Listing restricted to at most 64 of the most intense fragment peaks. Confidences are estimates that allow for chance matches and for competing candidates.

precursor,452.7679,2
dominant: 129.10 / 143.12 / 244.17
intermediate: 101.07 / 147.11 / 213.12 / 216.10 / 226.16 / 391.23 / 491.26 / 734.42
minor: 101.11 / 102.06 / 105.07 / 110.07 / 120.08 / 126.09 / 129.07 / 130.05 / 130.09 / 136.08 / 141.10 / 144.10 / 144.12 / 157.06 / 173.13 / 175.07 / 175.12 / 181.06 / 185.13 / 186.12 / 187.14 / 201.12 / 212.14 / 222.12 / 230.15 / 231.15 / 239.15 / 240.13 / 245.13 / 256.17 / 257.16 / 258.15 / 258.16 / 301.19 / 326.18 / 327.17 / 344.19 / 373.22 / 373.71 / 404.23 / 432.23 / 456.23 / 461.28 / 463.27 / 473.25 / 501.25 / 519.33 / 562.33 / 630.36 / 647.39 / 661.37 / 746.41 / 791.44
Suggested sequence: [Carbamidomethyl]-LSQKFPK
Conf.: 75%
Alternatives: anything else (25%)
Precursor neutral mass: 903.521 Da
Identified fragments: y(1) 147.11 | y(2) 244.17 | y(3) 391.23 | y(4) 519.33 | y(5) 647.39 | y(6) 734.42 | b(2) 258.15 | b(5) 661.37 | y(1)-18 129.10 | y(1)-17 130.09 | y(2)-18 226.16 | y(3)-18 373.22 | y(5)-17 630.36 | b(2)-18 240.13 | a(1) 143.12 | a(2) 230.15 | SQ internal 216.10 | FP internal 245.13 | QK internal 257.16 | SQK-18 internal 326.18 | SQK internal 344.19 | QKF internal 404.23 | SQKF internal 491.26 | immonium Q 101.07 | immonium K 101.11 | immonium F 120.08

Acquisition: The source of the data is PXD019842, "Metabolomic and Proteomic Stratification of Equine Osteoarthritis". The origin of the sample is Equus caballus. Experimental condition: material: synovial fluid; extract: native (no depletion). Proteolytic enzyme: trypsin. Recorded on Q Exactive.